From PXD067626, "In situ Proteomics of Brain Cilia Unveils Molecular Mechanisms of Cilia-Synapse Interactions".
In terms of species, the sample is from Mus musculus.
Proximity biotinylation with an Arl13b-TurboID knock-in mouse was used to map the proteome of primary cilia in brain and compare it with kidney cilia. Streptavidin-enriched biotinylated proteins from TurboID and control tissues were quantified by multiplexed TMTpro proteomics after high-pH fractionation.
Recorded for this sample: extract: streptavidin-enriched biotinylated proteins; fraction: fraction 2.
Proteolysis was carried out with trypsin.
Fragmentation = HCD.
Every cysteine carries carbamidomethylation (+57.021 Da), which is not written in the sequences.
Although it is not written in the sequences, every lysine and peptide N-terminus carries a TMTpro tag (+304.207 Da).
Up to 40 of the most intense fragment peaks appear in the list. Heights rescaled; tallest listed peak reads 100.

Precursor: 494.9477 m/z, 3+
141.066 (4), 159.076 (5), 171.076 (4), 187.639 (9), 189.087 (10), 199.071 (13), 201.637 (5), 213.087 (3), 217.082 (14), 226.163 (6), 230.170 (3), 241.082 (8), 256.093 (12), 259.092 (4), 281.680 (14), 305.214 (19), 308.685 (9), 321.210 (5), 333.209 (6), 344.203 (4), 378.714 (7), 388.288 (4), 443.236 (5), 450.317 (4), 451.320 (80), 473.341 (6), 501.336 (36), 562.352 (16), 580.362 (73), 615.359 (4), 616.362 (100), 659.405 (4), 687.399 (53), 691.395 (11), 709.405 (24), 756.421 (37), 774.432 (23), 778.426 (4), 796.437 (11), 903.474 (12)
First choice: PVDASEEK
How sure: secure, 99%
Could also be: -
Modified residues: only the fixed ones
Chemical formula: C52[13C]14H109N11[15N]4O22
Error: -0.7 ppm
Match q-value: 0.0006
Protein's organism: Mus musculus
Identified fragments:
- internal-AS-H2O, 141.066
- internal-AS, 159.076
- internal-SE-CO, 189.087
- internal-SE-H2O, 199.071
- internal-SE, 217.082
- y(1)²⁺, 226.163
- internal-EE-H2O, 241.082
- internal-EE, 259.092
- y(2)-H2O²⁺, 281.680
- tag ion, 305.214
- y(1), 451.320
- a(2), 473.341
- b(2), 501.336
- y(2)-H2O, 562.352
- y(2), 580.362
- b(3), 616.362
- a(4), 659.405
- b(4), 687.399
- y(3)-H2O, 691.395
- y(3), 709.405
- b(5)-H2O, 756.421
- b(5), 774.432
- y(4)-H2O, 778.426
- y(4), 796.437
- b(6), 903.474